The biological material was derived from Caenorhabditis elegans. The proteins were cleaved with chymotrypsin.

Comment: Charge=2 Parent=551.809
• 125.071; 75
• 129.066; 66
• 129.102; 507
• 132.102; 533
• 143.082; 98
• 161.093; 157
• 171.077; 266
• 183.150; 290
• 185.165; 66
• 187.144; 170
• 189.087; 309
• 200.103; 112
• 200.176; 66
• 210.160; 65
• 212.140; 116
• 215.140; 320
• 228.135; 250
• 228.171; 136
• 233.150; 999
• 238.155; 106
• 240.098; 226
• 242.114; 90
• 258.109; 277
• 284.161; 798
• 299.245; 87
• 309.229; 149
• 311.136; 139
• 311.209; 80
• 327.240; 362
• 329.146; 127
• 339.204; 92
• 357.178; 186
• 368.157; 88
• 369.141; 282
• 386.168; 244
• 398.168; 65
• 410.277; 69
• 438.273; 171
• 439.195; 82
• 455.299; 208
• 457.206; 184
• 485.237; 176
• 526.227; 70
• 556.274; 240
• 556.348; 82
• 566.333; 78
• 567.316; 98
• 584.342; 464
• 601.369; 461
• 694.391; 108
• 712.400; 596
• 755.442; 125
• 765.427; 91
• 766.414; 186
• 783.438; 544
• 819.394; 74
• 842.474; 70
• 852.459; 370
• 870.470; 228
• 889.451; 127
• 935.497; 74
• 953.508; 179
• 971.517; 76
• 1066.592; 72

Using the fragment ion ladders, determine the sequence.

Precursor neutral mass is 1101.603 Da (m/z 551.809, charge state 2+).

Start at 1.007 (a proton) and follow the b series from the N-terminus:
b2 228.171: +227.164 = perhaps K + V (order unknown)
b3 327.240: +99.069 = V
b4 455.299: +128.059 = Q
b5 584.342: +129.043 = E
b6 712.400: +128.058 = Q
b7 783.438: +71.038 = A
b8 870.470: +87.032 = S
b9 971.517: +101.047 = T
The whole peptide (MH+ - H2O) lies 113.08 above the last b ion, matching L/I

Partial sequence: {227.164}VQEQASTL. Read L as L or I.

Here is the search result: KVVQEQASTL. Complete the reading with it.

KV accounts for the 227.164 gap (calc. 227.163).
Peptide mass: 1101.603 Da (calculated).

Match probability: 0.99
Marked peaks: 132.102 = y1 | 233.150 = y2 | 228.171 = b2 | 327.240 = b3 | 455.299 = b4 | 584.342 = b5 | 712.400 = b6 | 783.438 = b7 | 870.470 = b8 | 971.517 = b9 | 215.140 = y2-H2O | 210.160 = b2-H2O | 309.229 = b3-H2O | 438.273 = b4-NH3 | 566.333 = b5-H2O | 567.316 = b5-NH3 | 284.161 = b5-NH3^2 | 694.391 = b6-H2O | 765.427 = b7-H2O | 766.414 = b7-NH3 | 852.459 = b8-H2O | 953.508 = b9-H2O | 200.176 = a2 | 299.245 = a3 | 556.348 = a5 | 755.442 = a7 | 842.474 = a8 | 161.093 = int ST-CO | 171.077 = int ST-H2O | 189.087 = int ST | 200.103 = int QA | 228.135 = int VQ | 240.098 = int QE-H2O | 258.109 = int QE | 311.136 = int EQA-H2O | 329.146 = int EQA | 357.178 = int VQE | 368.157 = int QEQ-H2O | 386.168 = int QEQ | 457.206 = int QEQA | 485.237 = int VQEQ